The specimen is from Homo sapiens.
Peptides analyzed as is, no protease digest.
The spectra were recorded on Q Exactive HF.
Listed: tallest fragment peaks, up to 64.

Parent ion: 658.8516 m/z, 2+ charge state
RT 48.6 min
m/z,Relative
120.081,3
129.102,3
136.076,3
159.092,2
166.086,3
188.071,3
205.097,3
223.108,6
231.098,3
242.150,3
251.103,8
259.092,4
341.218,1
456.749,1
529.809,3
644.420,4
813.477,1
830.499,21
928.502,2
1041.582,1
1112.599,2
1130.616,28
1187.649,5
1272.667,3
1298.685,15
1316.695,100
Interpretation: EELDLRRVTW (prob. 99%)
Mods: none; Chemical formula: C58H93N17O18; Monoisotopic mass: 1315.6884 Da; Cleavages seen: 5 of 9; From protein: Integrin beta-4 (ITGB4, P16144); Position in protein: 1381-1390; Precursor neutral mass: 1315.689 Da
Annotated peaks: imm. W (159.092), y1 (205.097), a2 (231.098), b2 (259.092), b7++ (456.749), y8++ (529.809), y6-NH3 (813.477), y6 (830.499), y7-NH3 (928.502), y8-NH3 (1041.582), b9 (1112.599), y9 (1187.649), precursor (1316.695)